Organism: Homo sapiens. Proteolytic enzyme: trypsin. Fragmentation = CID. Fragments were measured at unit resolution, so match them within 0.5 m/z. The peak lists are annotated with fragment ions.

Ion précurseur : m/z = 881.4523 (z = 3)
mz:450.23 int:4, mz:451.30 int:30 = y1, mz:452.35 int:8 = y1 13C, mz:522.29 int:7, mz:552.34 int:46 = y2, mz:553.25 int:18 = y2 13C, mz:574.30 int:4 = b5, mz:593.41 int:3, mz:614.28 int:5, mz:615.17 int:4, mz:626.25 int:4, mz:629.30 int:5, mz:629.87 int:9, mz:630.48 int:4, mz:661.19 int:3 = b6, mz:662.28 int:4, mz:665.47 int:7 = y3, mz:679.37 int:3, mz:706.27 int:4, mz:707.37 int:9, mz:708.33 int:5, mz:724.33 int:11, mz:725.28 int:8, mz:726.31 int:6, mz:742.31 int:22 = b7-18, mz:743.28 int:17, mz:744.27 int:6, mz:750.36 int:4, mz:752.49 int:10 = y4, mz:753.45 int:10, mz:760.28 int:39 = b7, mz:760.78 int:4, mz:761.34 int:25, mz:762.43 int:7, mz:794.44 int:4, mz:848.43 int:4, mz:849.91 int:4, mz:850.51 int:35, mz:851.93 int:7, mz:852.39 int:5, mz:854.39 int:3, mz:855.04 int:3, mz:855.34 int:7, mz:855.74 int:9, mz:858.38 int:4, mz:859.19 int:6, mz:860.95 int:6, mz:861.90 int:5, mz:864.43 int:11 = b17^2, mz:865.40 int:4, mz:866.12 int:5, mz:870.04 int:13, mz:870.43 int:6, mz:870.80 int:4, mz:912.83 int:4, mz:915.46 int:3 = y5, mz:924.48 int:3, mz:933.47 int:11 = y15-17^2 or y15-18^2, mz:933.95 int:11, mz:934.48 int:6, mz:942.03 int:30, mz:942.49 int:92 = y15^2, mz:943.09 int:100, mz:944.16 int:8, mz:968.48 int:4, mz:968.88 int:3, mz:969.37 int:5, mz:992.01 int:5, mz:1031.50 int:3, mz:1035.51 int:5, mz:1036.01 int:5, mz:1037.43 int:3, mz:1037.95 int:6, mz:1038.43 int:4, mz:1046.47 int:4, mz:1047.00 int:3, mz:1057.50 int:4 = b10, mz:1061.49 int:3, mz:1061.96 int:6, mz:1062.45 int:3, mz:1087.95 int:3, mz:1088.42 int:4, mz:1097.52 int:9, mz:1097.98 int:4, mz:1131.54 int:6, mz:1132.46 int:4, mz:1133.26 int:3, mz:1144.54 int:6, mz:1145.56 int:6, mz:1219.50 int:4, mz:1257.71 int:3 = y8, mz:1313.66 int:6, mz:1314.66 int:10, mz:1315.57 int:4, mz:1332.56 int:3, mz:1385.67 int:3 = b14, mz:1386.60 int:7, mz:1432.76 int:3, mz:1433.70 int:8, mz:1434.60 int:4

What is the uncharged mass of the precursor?
Taking the proton mass 1.00728 off the m/z and then multiplying by 3 gives 2641.335 Da.

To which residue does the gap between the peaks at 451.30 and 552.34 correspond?
They sit 101.04 apart, and that matches threonine (T) (residue mass 101.05).

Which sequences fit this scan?
STQEQSVPAESAAVLNDYSLTK(tmtpro)
Posterior probability: 0.99